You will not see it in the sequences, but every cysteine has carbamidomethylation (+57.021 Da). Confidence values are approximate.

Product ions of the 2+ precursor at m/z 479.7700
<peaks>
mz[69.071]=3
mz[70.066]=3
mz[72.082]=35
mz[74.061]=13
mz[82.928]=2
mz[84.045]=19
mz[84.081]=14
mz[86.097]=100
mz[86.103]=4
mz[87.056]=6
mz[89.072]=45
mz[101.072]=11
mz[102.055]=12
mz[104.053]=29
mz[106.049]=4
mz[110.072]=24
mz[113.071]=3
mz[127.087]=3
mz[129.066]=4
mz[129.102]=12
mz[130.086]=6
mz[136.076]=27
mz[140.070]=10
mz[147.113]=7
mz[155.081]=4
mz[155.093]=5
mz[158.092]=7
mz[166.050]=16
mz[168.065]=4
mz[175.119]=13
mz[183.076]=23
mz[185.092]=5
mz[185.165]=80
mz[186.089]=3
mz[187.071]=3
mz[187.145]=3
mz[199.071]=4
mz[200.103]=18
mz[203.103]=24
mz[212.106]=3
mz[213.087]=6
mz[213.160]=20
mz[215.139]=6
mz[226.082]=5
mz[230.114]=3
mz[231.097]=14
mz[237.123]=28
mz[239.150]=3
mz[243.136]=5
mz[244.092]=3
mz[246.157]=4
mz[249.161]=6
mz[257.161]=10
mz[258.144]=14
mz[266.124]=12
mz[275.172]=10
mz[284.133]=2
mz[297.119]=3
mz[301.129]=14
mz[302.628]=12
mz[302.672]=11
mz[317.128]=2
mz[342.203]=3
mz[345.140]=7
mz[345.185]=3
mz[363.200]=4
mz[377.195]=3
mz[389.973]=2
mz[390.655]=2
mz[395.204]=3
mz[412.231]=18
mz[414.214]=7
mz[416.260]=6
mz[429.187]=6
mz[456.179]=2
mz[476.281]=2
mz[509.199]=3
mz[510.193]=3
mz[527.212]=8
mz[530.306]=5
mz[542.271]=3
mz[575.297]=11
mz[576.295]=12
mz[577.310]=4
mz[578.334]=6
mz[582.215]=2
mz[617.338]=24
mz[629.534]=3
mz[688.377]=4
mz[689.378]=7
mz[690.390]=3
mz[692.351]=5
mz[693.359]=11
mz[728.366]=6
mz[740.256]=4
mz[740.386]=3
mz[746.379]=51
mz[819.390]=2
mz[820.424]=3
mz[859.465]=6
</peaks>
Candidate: VIESNGLAR (prob. 0.99)
PTMs: none
Matched intensity: 38%
Cleavages seen: 7 of 8
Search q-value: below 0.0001
Taxon: Echinococcus multilocularis
Measured neutral mass: 957.525 Da
Matched peaks: 72.08 Imm-V, 84.05 Imm-E-18, 86.10 Imm-L/I, 87.06 Imm-N, 102.06 Imm-E, 158.09 y1-17, 175.12 y1, 185.17 a2, 213.16 b2, 246.16 y2, 342.20 b3, 416.26 y4, 530.31 y5, 617.34 y6, 728.37 y7-18, 746.38 y7, 859.47 y8

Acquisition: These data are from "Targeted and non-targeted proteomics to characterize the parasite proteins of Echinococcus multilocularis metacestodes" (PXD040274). The specimen is from Echinococcus multilocularis. Proteins were proteolysed with trypsin. Precursors were fragmented using HCD.